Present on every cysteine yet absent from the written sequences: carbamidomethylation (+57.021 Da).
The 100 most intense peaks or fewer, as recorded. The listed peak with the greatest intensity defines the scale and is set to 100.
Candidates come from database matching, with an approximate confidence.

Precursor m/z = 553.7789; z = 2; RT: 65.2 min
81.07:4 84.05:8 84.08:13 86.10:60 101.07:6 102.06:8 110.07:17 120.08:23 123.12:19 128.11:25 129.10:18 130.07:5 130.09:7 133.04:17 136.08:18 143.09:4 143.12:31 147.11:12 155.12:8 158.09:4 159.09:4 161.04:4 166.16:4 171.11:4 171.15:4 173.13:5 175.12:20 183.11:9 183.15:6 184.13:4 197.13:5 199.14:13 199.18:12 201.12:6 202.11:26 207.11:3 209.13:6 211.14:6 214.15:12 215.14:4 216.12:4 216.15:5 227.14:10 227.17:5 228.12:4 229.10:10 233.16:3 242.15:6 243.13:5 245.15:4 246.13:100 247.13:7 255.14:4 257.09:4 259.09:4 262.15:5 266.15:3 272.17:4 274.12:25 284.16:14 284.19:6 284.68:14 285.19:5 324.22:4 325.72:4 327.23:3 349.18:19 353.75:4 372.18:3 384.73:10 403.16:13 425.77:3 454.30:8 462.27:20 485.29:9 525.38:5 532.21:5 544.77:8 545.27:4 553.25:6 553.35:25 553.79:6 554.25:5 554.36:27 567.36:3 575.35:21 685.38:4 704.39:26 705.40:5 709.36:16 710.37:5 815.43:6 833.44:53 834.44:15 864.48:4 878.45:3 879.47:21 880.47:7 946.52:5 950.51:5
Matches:
1) CLEELLSSR (very strong, 99%)
Modified residues: only the fixed ones | Formula: C45H79N13O17S | Theoretical neutral mass: 1105.5438 Da | Mass error: -0.5 ppm | Share of listed intensity explained: 41% | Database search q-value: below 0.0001 | From protein: Mitochondrial intermediate peptidase (Mipep, A6H611) | Position in protein: 279-287 | Species: Mus musculus
Annotation:
84.05: imm E-H2O
86.10: imm L/I
102.06: imm E
133.04: a1
158.09: y1-NH3
175.12: y1
246.13: a2
247.13: a2 isotope
262.15: y2
274.12: b2
349.18: y3
372.18: int. LEE
403.16: b3
462.27: y4
532.21: b4
544.77: prec-H2O++
545.27: prec-H2O++ isotope
575.35: y5
704.39: y6
705.40: y6 isotope
815.43: y7-H2O
833.44: y7
834.44: y7 isotope
946.52: y8

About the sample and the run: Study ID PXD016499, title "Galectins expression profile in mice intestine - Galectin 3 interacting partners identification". Sample species: Mus musculus. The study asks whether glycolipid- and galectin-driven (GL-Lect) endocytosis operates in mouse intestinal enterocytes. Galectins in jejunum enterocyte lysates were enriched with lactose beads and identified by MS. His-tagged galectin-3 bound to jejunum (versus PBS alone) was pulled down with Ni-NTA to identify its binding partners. The protease used was trypsin. The spectra were recorded with HCD fragmentation.